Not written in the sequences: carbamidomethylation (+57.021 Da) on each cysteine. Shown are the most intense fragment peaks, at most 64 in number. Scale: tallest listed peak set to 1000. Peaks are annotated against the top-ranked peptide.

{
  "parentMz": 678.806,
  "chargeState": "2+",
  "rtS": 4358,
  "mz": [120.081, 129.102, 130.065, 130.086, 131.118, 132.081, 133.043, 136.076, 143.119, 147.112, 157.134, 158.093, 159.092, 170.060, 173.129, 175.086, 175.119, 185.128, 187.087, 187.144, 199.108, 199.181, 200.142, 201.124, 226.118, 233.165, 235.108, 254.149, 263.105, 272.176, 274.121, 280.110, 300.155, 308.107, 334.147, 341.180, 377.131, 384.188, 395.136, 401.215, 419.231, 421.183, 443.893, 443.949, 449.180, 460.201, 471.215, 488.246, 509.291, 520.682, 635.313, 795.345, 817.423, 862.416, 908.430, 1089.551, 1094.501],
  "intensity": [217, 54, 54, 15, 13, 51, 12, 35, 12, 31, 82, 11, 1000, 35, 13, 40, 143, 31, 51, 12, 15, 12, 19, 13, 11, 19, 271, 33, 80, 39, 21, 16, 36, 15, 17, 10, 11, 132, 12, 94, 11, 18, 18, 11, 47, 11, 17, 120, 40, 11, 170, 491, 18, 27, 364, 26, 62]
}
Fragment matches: {"120.081": "F immonium", "133.043": "C(cam) immonium", "158.093": "y1-NH3", "159.092": "W immonium", "175.119": "y1", "235.108": "a2", "263.105": "b2", "274.121": "int(LC)", "280.110": "int(CF-CO)", "308.107": "int(CF)", "377.131": "int(CFS-H2O)", "384.188": "y3-NH3", "395.136": "int(CFS)", "401.215": "y3", "421.183": "a3", "449.180": "b3", "460.201": "int(WLC)", "471.215": "y4-NH3", "488.246": "y4", "635.313": "y5", "795.345": "y6", "908.430": "y7", "1094.501": "y8"}
Sequence: DFWLCFSPER
P(correct): 99%
Other candidates: -
PTMs: only the fixed ones
Elemental formula: C63H85N15O17S
Calculated mass: 1355.5969 Da
Order not fixed by the main ion series: D1-F2, P8-E9

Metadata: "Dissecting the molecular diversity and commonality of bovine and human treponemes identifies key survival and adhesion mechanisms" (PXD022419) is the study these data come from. Sample details: material: cell pellet. Proteins were subjected to digestion with trypsin. Spectra were acquired on Q Exactive.